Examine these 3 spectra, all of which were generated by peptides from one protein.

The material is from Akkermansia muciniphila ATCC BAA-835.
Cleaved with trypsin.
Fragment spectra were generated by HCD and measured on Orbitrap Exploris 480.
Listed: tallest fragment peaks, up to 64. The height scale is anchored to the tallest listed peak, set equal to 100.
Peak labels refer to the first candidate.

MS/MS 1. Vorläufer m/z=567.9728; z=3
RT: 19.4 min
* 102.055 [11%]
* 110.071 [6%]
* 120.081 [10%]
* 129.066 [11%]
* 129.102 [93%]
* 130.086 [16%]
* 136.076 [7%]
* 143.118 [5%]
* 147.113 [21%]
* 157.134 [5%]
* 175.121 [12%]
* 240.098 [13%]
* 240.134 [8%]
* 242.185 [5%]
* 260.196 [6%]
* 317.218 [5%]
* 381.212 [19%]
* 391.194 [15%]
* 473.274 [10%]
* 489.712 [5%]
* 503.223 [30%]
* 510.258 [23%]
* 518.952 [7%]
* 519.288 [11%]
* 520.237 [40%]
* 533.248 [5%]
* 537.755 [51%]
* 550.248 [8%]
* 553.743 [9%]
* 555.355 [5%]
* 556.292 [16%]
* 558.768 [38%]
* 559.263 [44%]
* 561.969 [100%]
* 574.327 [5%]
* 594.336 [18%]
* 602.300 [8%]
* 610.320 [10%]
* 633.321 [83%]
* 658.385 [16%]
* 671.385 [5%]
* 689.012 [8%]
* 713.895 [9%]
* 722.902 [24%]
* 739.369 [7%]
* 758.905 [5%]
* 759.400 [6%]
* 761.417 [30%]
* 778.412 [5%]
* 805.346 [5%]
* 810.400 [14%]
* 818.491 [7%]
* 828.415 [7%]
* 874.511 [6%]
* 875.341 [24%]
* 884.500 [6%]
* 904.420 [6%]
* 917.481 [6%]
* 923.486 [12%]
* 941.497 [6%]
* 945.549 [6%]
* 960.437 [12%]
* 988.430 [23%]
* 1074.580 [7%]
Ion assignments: y1 +R = 175.121 | y3 +SE = 391.194 | y4 +E = 520.237 | y5 +L = 633.321 | y6 +K = 761.417 | y6 2+ = 381.212 | y7 +L = 874.511 | y8 +A = 945.549 | y8 2+ = 473.274 | y9 +E = 1074.580 | y10 2+ +I = 594.336 | y11 2+ +K = 658.385 | y12 2+ +E = 722.902 | b7 = 828.415 | b8 +L = 941.497 | y12-H2O 2+ = 713.895 | b2-H2O = 240.098 | b5-H2O = 610.320 | b6-H2O = 739.369 | b7-H2O = 810.400 | b8-H2O = 923.486 | a1 = 102.055 | precursor-H2O 3+ = 561.969 | internal-KI = 242.185
Putative peptide: EQEKIEALKLESER (confident, 99%)

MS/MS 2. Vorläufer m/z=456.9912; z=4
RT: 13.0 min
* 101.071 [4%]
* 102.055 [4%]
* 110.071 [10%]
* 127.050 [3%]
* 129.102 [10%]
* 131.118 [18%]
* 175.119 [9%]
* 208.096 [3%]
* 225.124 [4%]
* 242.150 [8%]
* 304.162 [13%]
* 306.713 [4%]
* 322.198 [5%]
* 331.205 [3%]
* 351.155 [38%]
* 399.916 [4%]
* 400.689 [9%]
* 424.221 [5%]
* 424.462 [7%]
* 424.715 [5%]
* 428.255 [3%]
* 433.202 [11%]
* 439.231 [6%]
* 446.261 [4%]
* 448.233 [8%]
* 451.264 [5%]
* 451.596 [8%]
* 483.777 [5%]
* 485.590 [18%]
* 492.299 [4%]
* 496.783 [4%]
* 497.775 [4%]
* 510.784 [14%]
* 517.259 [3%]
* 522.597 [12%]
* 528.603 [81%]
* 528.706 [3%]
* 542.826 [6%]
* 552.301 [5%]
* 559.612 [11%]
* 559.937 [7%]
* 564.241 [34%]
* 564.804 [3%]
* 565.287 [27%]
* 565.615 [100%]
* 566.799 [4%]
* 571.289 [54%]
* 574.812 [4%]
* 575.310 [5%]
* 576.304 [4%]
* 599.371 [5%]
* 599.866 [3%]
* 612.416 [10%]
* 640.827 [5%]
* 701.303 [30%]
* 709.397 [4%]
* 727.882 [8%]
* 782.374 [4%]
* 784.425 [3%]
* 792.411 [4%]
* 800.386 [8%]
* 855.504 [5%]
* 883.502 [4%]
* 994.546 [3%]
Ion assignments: y1 +R = 175.119 | y2 +E = 304.162 | y3 +E = 433.202 | y4 +M = 564.241 | y5 +H = 701.303 | y5 2+ = 351.155 | y6 2+ +V = 400.689 | y12 2+ = 727.882 | y12 3+ = 485.590 | y13 3+ +E = 528.603 | y14 3+ +Q = 571.289 | b2 +LQ = 242.150 | b2-NH3 = 225.124 | b8-NH3 2+ = 448.233 | Q immonium = 101.071 | E immonium = 102.055 | H immonium = 110.071
Putative peptide: LQEGERAKLVHMEER (confident, 99%)

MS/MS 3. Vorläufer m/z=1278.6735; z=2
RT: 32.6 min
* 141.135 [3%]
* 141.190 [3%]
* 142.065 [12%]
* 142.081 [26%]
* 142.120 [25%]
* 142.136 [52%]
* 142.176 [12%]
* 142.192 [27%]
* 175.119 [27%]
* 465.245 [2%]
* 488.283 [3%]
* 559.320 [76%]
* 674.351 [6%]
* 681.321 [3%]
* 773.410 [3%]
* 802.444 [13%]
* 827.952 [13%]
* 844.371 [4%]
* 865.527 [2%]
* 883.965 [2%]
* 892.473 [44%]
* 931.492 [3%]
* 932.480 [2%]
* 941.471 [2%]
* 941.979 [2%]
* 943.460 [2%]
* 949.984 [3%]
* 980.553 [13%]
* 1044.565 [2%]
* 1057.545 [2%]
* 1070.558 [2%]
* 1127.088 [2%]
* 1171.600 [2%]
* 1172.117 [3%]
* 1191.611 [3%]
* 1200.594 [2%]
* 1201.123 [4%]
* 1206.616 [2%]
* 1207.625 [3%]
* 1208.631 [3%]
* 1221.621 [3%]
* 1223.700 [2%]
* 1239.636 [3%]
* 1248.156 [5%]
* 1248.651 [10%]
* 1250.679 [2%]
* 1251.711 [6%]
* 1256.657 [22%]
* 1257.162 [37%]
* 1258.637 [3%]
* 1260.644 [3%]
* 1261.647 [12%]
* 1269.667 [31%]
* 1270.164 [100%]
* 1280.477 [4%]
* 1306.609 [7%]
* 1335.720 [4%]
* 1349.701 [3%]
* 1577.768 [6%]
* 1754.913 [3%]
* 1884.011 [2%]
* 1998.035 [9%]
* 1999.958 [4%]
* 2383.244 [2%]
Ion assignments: y1 +R = 175.119 | y4 +ALE = 488.283 | y5 +A = 559.320 | y6 +D = 674.351 | y7 +K = 802.444 | y8 +E = 931.492 | y9 +I = 1044.565 | y10 +Y = 1207.625 | y11 +K = 1335.720 | y13 2+ +YR = 827.952 | y14 2+ +E = 892.473 | y15 2+ +D = 949.984 | y20 2+ = 1171.600 | b8 = 773.410 | b11 +EYR = 1221.621 | b12 +K = 1349.701 | b15 +YIE = 1754.913 | b17 +KD = 1998.035 | b19 2+ +AA = 1070.558 | b20 2+ +L = 1127.088 | b21 2+ +E = 1191.611 | y14-NH3 2+ = 883.965 | y15-NH3 2+ = 941.471 | precursor-H2O 2+ = 1269.667 | precursor-NH3 2+ = 1270.164 | y15-NH3 2+ 13C = 941.979 | y10 13C = 1208.631
Putative peptide: TIGATTLDEYRKYIEKDAALER (confident, 99%)

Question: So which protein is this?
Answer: Chaperone protein ClpB (clpB, B2UQD4).

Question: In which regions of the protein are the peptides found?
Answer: TIGATTLDEYRKYIEKDAALER (309-330), EQEKIEALKLESER (474-487), LQEGERAKLVHMEER (554-568).

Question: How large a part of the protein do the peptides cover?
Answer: They cover 51 of 860 residues (6%).